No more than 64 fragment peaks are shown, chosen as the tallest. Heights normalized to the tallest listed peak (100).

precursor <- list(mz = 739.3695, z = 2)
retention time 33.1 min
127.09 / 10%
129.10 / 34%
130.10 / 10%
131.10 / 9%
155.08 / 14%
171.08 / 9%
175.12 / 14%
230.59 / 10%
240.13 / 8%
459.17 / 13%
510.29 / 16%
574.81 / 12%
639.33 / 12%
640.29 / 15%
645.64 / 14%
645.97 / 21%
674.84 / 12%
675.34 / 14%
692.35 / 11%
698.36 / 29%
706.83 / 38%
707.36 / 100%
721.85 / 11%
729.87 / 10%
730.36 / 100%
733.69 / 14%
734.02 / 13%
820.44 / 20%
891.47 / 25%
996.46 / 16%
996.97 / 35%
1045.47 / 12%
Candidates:
#1 EAEEKAKELM[+15.9949]QR [0.99]
Modified residues: oxidation on M10 | Calculated mass: 1476.7242 Da | Precursor mass error: +0.1 ppm | Protein's organism: Bacteroides intestinalis | Order taken from the database: E1-A2, E8-Q11
Ions assigned: 730.36 precursor-H2O(2+); 707.36 precursor-CH4SO(2+); 891.47 y7; 820.44 y6; 510.29 y8(2+); 640.29 b6-H2O; 175.12 y1; 459.17 b4; 574.81 y9(2+); 639.33 y10(2+); 692.35 y5

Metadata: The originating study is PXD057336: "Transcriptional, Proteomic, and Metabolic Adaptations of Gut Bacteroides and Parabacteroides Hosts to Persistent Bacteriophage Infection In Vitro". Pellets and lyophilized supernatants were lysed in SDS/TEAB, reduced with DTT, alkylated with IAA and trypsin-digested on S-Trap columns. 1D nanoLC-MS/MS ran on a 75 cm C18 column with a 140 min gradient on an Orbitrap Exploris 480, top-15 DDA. enzyme=trypsin. Instrument used: Orbitrap Exploris 480. Fragmentation used: HCD.